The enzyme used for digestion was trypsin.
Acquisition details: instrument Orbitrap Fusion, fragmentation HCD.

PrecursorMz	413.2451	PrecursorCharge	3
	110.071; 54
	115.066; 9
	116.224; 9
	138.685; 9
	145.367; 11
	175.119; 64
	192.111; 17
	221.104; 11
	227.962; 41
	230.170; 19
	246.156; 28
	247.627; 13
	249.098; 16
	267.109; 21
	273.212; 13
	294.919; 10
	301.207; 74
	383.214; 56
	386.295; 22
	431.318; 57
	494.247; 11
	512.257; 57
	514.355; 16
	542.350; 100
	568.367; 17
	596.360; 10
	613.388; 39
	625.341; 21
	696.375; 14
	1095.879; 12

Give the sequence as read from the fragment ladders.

Precursor m/z = 413.2451, charge = 3+, neutral mass = 1236.713 Da.

y ions: C-terminus first, starting mass water plus a proton (19.018):
y1 175.119: +156.101 = R
y2 246.156: +71.037 = A
y3 383.214: +137.058 = H
y4 512.257: +129.043 = E
y5 625.341: +113.084 = L/I
y6 696.375: +71.034 = A
Spacing between the final y ion and MH+: 541.35 = a gap consistent with R + R, after taking off the terminal +229.16

b fragments, read from the N-terminus, starting with one proton (1.007):
b1 301.207: +300.200 = A with the terminal +229.16
b3 542.350: +241.143 = a gap that may be L/I + Q (this step gives no order)
b4 613.388: +71.038 = A

Reading, N- to C-terminus: [+229.1629]-A(241.143 Da)ALEHAR (unresolved stretches are given as masses). Read L as L or I.

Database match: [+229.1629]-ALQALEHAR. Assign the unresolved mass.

Gap 241.143 -> LQ (241.143)
Peptide mass: 1236.714 Da (calculated).

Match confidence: 0.99
Marked peaks:
- Imm-H, 110.071
- y2-NH3 2+, 115.066
- y1, 175.119
- y3 2+, 192.111
- tag ion, 230.170
- y2, 246.156
- y4-H2O 2+, 247.627
- internal-EH-H2O, 249.098
- internal-EH, 267.109
- a1, 273.212
- b1, 301.207
- y3, 383.214
- a2, 386.295
- y4-H2O, 494.247
- y4, 512.257
- a3, 514.355
- b3, 542.350
- b4-NH3, 596.360
- b4, 613.388
- y5, 625.341
- y6, 696.375